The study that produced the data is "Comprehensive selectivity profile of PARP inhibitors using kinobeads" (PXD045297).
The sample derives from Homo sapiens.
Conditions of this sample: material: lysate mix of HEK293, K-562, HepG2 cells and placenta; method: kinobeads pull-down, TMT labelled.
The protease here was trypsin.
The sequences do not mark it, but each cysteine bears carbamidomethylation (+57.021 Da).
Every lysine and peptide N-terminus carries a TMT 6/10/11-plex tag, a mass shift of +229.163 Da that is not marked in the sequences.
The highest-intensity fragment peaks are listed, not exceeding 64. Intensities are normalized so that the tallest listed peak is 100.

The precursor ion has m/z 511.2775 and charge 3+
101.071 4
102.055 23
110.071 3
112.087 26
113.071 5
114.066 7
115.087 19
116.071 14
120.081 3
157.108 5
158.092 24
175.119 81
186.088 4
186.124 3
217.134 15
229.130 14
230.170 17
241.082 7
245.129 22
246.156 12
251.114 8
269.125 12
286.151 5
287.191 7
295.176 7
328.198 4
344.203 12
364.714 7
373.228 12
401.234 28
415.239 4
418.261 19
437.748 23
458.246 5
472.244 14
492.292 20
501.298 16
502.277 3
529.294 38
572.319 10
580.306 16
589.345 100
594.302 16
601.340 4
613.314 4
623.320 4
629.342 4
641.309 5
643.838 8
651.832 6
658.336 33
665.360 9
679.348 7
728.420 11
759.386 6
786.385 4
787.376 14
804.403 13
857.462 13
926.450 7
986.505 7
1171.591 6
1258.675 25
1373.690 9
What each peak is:
175.12 → y1
246.16 → y2
492.29 → y4
589.35 → y5
295.18 → y5(2+)
373.23 → y6(2+)
437.75 → y7(2+)
623.32 → y11(2+)
287.19 → b1
401.23 → b3
529.29 → b4
658.34 → b5
787.38 → b6
472.24 → b7(2+)
594.30 → b9(2+)
643.84 → b10(2+)
157.11 → y1-H2O
158.09 → y1-NH3
229.13 → y2-NH3
328.20 → y3-NH3
572.32 → y5-NH3
728.42 → y6-NH3
364.71 → y6-NH3(2+)
857.46 → y7-NH3
986.51 → y8-NH3
1171.59 → y10-NH3
641.31 → b5-NH3
926.45 → b7-NH3
501.30 → a4
759.39 → a6
186.09 → int. GQ
217.13 → int. PF-CO
245.13 → int. PF
286.15 → int. ER
101.07 → immonium Q
102.06 → immonium E
112.09 → immonium R-NH3
120.08 → immonium F
230.17 → whole tag
Likeliest peptide: GGGQEERPFVAR, probability 0.99
Modified residues: only the fixed ones
Calculated monoisotopic mass: 1530.8106 Da
Bond coverage: 10 of 11
Organism: Homo sapiens
Order taken from the database: none